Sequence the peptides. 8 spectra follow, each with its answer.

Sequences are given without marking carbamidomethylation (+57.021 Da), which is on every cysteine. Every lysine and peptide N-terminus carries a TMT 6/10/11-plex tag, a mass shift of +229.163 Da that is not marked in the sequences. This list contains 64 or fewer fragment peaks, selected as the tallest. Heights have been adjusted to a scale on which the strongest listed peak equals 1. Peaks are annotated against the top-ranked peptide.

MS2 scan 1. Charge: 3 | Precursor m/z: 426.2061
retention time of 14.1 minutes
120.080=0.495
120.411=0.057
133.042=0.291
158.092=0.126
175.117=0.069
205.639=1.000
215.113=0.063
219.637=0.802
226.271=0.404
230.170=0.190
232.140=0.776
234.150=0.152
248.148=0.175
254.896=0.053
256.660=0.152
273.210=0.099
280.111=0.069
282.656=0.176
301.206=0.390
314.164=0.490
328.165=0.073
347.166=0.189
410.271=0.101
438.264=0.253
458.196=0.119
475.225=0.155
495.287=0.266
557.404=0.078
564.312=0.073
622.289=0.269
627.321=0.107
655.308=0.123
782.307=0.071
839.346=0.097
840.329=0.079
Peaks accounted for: 175.117 [y1 +R] | 232.140 [y2 +G] | 347.166 [y3 +D] | 475.225 [y4 +Q] | 622.289 [y5 +F] | 839.346 [y7 +GC] | 301.206 [b1 +A] | 438.264 [b2 +H] | 219.637 [b2^2+] | 495.287 [b3 +G] | 248.148 [b3^2+] | 655.308 [b4 +C] | 328.165 [b4^2+] | 158.092 [y1-17] | 215.113 [y2-17] | 458.196 [y4-17] | 273.210 [a1] | 410.271 [a2] | 627.321 [a4] | 120.080 [imm. F] | 133.042 [imm. C(cam)] | 230.170 [whole tag]
Top candidate: AHGCFQDGR
Posterior probability: 99%
Theoretical neutral mass: 1275.5981 Da | Intensity explained: 65% | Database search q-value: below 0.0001 | Protein: Probable E3 ubiquitin-protein ligase IRF2BPL (IRF2BPL, Q9H1B7) | Neutral mass: 1275.596 Da

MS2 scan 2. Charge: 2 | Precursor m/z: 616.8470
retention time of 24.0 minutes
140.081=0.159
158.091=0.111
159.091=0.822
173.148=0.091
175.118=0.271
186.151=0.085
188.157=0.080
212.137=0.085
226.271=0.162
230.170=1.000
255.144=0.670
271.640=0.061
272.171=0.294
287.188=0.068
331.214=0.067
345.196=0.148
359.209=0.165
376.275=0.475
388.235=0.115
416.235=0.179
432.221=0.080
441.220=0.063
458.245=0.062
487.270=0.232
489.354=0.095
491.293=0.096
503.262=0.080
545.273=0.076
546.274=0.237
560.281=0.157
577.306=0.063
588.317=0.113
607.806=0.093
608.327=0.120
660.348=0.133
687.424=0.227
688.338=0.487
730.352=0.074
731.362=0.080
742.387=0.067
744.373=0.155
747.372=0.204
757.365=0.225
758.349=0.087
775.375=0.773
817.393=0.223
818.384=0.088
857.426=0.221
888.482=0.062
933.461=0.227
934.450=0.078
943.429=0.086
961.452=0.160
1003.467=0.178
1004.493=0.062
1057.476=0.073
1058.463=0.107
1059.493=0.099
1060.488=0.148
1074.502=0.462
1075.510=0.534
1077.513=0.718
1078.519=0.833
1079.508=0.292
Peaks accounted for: 376.275 [y1 +K] | 687.424 [y4 +PVD] | 888.482 [y6 +SN] | 345.196 [b1 +D] | 432.221 [b2 +S] | 546.274 [b3 +N] | 742.387 [b5 +PV] | 857.426 [b6 +D] | 608.327 [parent-17^2+] | 230.170 [whole tag]
Top candidate: DSNPVDK
Posterior probability: 90%
Theoretical neutral mass: 1231.6814 Da | Intensity explained: 19% | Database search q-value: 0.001 | Neutral mass: 1231.679 Da

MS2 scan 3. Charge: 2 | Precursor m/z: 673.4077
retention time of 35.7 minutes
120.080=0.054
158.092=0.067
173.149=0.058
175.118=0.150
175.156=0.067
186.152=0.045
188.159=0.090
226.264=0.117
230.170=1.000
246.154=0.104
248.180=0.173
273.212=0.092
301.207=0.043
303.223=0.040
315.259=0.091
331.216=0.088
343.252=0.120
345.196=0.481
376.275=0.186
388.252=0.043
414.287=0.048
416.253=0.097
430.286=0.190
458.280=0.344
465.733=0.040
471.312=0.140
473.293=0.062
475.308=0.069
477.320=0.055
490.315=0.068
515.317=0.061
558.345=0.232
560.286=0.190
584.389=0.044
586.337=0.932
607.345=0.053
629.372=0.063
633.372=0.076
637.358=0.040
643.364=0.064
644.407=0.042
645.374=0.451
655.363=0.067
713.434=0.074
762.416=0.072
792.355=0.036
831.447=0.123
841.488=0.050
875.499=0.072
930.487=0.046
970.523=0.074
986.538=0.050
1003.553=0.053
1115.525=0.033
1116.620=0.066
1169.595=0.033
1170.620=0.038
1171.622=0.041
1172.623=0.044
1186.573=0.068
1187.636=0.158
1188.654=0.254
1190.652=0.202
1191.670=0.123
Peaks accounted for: 376.275 [y1 +K] | 633.372 [y3 +QE] | 762.416 [y4 +E] | 875.499 [y5 +L] | 1003.553 [y6 +Q] | 343.252 [b1 +L] | 471.312 [b2 +Q] | 584.389 [b3 +L] | 713.434 [b4 +E] | 841.488 [b5 +Q] | 970.523 [b6 +E] | 986.538 [y6-17] | 315.259 [a1] | 230.170 [whole tag]
Top candidate: LQLEQEK
Posterior probability: 90%
Theoretical neutral mass: 1344.8019 Da | Intensity explained: 26% | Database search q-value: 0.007 | Neutral mass: 1344.801 Da

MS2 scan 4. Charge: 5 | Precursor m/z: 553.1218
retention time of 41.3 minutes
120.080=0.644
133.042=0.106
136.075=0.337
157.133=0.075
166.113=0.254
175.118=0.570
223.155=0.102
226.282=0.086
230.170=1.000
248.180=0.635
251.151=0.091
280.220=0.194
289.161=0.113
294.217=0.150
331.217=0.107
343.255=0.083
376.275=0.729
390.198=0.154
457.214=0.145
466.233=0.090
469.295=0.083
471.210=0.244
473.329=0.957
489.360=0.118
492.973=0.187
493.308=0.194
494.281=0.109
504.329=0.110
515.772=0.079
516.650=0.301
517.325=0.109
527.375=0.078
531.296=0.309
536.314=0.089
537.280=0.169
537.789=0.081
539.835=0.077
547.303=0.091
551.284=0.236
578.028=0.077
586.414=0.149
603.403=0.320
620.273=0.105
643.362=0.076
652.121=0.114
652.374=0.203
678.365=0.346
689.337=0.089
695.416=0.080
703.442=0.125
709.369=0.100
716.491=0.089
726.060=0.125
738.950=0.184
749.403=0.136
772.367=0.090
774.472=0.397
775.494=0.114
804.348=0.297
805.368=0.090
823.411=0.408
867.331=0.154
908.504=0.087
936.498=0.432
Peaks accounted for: 175.118 [y1 +R] | 331.217 [y2 +R] | 166.113 [y2^2+] | 466.233 [y8^2+] | 515.772 [y9^2+ +V] | 551.284 [y10^2+ +A] | 294.217 [b1^2+ +K] | 703.442 [b10^2+] | 469.295 [b10^3+] | 738.950 [b11^2+ +A] | 492.973 [b11^3+] | 774.472 [b12^2+ +A] | 516.650 [b12^3+] | 578.028 [b14^3+ +IA] | 772.367 [y6-17] | 230.170 [whole tag] | 493.308 [b11^3+ isotope]
Top candidate: KPPARPSAAAAAIAVAAAEEERR
Posterior probability: 90%
Theoretical neutral mass: 2760.5764 Da | Intensity explained: 30% | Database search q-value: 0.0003 | Protein: U3 small nucleolar RNA-associated protein 18 homolog (UTP18, Q9Y5J1) | Neutral mass: 2760.573 Da

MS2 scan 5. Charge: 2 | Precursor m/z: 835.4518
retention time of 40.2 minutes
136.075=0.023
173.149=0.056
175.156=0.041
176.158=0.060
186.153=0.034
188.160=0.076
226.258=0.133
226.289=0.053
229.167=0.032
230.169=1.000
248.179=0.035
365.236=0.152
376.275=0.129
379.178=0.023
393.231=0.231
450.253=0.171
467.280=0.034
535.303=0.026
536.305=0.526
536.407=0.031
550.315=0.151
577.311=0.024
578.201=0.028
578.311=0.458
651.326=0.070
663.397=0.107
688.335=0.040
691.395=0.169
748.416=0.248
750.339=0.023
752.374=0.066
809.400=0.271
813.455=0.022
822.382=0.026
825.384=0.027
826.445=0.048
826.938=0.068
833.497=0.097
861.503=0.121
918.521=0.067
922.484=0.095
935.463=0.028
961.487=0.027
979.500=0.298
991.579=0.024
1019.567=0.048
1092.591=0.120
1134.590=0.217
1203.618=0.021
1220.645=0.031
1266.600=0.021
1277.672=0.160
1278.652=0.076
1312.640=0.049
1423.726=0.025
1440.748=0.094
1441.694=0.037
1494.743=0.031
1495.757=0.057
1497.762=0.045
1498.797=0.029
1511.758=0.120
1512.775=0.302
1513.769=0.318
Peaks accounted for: 376.275 [y1 +K] | 536.305 [y2 +C] | 651.326 [y3 +D] | 752.374 [y4 +T] | 809.400 [y5 +G] | 922.484 [y6 +L] | 979.500 [y7 +G] | 1092.591 [y8 +L] | 1220.645 [y9 +Q] | 1277.672 [y10 +G] | 393.231 [b1 +Y] | 450.253 [b2 +G] | 578.311 [b3 +Q] | 691.395 [b4 +L] | 748.416 [b5 +G] | 861.503 [b6 +L] | 918.521 [b7 +G] | 1019.567 [b8 +T] | 1134.590 [b9 +D] | 961.487 [y7-18] | 1203.618 [y9-17] | 365.236 [a1] | 550.315 [a3] | 663.397 [a4] | 991.579 [a8] | 826.445 [parent-18^2+] | 826.938 [parent-17^2+] | 136.075 [imm. Y] | 230.169 [whole tag]
Top candidate: YGQLGLGTDCK
Posterior probability: 99%
Theoretical neutral mass: 1668.8911 Da | Intensity explained: 70% | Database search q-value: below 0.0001 | Protein: Probable E3 ubiquitin-protein ligase HERC4 (HERC4, Q5GLZ8) | Neutral mass: 1668.889 Da

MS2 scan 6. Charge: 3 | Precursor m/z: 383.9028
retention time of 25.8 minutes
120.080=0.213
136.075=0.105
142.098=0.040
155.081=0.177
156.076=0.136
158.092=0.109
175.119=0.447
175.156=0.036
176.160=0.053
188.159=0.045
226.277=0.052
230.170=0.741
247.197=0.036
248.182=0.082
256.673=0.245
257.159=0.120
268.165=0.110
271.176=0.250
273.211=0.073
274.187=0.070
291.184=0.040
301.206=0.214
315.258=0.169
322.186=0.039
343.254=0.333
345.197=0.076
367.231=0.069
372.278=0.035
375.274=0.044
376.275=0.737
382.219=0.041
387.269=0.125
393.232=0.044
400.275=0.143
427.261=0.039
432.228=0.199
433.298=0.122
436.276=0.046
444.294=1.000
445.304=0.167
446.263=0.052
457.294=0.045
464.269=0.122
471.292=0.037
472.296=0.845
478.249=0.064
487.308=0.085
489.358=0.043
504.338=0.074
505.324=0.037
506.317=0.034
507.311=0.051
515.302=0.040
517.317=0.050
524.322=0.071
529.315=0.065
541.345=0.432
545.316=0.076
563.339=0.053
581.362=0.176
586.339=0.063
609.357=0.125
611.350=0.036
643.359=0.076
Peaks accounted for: 175.119 [y1 +R] | 274.187 [y2 +V] | 387.269 [y3 +I] | 444.294 [y4 +G] | 541.345 [y5 +P] | 271.176 [y5^2+] | 343.254 [b1 +L] | 472.296 [b2 +E] | 609.357 [b3 +H] | 382.219 [b5^2+ +PG] | 158.092 [y1-17] | 257.159 [y2-17] | 427.261 [y4-17] | 524.322 [y5-17] | 315.258 [a1] | 581.362 [a3] | 155.081 [int(PG)] | 268.165 [int(PGI)] | 367.231 [int(PGIV)] | 230.170 [whole tag]
Top candidate: LEHPGIVR
Posterior probability: 99%
Theoretical neutral mass: 1148.6869 Da | Intensity explained: 57% | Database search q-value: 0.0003 | Protein: Eukaryotic translation initiation factor 2-alpha kinase 3 (EIF2AK3, Q9NZJ5) | Neutral mass: 1148.687 Da

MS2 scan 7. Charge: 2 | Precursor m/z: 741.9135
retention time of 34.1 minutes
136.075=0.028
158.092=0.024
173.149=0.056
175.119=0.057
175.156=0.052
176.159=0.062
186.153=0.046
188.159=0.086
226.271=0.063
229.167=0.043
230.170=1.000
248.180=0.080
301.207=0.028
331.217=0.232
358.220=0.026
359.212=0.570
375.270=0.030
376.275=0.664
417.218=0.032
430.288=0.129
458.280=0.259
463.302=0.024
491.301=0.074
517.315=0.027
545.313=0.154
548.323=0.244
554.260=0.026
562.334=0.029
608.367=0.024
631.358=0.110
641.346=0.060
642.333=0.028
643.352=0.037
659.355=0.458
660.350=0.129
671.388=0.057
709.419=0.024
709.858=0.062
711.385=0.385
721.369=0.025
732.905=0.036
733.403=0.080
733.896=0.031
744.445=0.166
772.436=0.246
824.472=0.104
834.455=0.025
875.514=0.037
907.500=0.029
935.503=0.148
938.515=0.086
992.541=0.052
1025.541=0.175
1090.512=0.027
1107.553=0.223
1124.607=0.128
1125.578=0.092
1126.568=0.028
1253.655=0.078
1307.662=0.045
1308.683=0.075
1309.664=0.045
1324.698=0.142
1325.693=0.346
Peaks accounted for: 376.275 [y1 +K] | 491.301 [y2 +D] | 548.323 [y3 +G] | 711.385 [y4 +Y] | 824.472 [y5 +I] | 938.515 [y6 +N] | 1025.541 [y7 +S] | 1124.607 [y8 +V] | 359.212 [b1 +E] | 458.280 [b2 +V] | 545.313 [b3 +S] | 659.355 [b4 +N] | 772.436 [b5 +I] | 935.503 [b6 +Y] | 1107.553 [b8 +GD] | 641.346 [b4-18] | 642.333 [b4-17] | 1090.512 [b8-17] | 331.217 [a1] | 430.288 [a2] | 517.315 [a3] | 631.358 [a4] | 744.445 [a5] | 907.500 [a6] | 732.905 [parent-18^2+] | 733.403 [parent-17^2+] | 136.075 [imm. Y] | 230.170 [whole tag]
Top candidate: EVSNIYGDK
Posterior probability: 99%
Theoretical neutral mass: 1481.8132 Da | Intensity explained: 73% | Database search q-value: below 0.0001 | Protein: Probable JmjC domain-containing histone demethylation protein 2C (JMJD1C, Q15652) | Neutral mass: 1481.812 Da

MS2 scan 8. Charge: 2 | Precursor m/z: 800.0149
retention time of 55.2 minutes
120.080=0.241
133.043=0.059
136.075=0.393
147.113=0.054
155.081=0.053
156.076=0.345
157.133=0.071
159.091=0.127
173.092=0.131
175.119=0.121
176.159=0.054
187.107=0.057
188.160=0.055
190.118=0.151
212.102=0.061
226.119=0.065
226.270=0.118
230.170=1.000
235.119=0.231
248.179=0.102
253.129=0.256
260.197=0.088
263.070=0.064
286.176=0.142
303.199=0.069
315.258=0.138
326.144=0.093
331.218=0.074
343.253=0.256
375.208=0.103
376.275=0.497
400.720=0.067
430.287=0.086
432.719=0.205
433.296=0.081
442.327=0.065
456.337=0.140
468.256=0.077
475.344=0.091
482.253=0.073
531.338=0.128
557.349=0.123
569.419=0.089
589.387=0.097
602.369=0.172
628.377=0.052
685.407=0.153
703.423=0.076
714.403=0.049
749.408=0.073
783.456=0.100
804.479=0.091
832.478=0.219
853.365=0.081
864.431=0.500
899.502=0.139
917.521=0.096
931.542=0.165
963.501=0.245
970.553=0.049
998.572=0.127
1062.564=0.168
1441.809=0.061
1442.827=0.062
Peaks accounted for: 376.275 [y1 +K] | 433.296 [y2 +G] | 917.521 [y7] | 343.253 [b1 +I] | 456.337 [b2 +L] | 569.419 [b3 +L] | 315.258 [a1] | 230.170 [whole tag]
Top candidate: ILLLGEAQVGK
Posterior probability: 99%
Theoretical neutral mass: 1598.0173 Da | Intensity explained: 25% | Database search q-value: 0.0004 | Protein: Mitochondrial Rho GTPase 2 (RHOT2, Q8IXI1) | Neutral mass: 1598.015 Da

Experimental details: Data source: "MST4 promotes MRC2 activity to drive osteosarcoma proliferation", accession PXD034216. The sample was sourced from Homo sapiens. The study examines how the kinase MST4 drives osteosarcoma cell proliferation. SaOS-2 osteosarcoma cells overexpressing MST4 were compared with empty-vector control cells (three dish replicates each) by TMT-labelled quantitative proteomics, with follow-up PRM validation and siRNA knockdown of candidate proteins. The sample: strain: SaOS-2; material: osteosarcoma cells; tmt mix: MST4 overexpression and empty vector control, three replicates each. Digestion: trypsin. Precursors were fragmented using HCD; instrument: Orbitrap Fusion.